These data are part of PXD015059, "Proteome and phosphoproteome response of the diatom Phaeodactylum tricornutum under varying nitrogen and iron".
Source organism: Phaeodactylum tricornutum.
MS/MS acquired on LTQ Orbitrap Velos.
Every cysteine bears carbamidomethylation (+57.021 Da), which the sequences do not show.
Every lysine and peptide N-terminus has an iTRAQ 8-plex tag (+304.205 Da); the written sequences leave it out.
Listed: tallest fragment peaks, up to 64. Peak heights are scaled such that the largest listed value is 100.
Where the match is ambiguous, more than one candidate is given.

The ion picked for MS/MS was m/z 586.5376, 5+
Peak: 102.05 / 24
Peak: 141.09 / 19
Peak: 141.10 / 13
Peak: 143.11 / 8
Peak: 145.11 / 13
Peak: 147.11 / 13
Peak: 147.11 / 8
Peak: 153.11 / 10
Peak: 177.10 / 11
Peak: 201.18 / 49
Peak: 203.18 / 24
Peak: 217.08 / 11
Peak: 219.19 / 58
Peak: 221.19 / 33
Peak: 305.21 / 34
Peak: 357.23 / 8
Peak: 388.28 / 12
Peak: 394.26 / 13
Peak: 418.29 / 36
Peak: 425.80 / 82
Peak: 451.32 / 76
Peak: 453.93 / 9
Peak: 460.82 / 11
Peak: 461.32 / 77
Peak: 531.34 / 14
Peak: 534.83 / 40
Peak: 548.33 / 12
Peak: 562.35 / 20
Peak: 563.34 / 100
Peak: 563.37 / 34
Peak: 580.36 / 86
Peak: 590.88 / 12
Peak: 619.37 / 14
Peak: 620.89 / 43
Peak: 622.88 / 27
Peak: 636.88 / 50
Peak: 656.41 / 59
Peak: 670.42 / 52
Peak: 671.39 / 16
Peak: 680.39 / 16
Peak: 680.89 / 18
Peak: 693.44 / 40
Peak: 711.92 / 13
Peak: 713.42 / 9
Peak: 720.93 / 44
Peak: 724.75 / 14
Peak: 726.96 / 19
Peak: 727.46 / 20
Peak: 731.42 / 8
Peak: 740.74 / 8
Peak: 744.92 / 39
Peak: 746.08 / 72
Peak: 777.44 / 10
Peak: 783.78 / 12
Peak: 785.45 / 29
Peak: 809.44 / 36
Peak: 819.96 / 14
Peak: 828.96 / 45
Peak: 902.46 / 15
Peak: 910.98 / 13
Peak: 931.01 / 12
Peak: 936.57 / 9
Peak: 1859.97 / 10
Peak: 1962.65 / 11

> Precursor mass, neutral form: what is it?
It is 2927.652 Da, since (m/z − 1.00728) × 5 gives that value.

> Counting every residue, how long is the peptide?
The peptide has 15 residues.

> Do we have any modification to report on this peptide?
Yes, the peptide is modified: oxidation on M4.

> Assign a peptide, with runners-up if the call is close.
LKAM[Oxidation]GFSEEADKLEK
Conf.: 99%
Lower-ranked matches: none

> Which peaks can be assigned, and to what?
immonium E (102.05) | int SE (217.08) | intact tag (305.21) | b1 (418.29) | b2++ (425.80) | y1 (451.32) | b3++ (461.32) | b4++ (534.83) | int DK (548.33) | y2-H2O (562.35) | b5++ (563.34) | y4++ (563.37) | y2 (580.36) | int ADK (619.37) | y5++ (620.89) | b6++ (636.88) | y6++ (656.41) | b7-H2O++ (671.39) | b7++ (680.39) | b7++ M+1 (680.89) | y3 (693.44) | y7-H2O++ (711.92) | y7++ (720.93) | b8++ (744.92) | b12+++ (746.08) | b13+++ (783.78) | y8++ (785.45) | b9++ (809.44) | y9-H2O++ (819.96) | y9++ (828.96) | b11++ (902.46) | y11++ (931.01)

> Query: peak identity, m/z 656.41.
m/z 656.41 represents y6++, namely the last 6 residues (ADKLEK), charge 2+.

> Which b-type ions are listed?
b1, b2, b3, b4, b5, b6, b7, b8, b9, b11, b12 and b13.

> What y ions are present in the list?
y1, y2, y3, y4, y5, y6, y7, y8, y9 and y11.

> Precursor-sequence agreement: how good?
-6.7 ppm, based on a calculated m/z of 586.5415.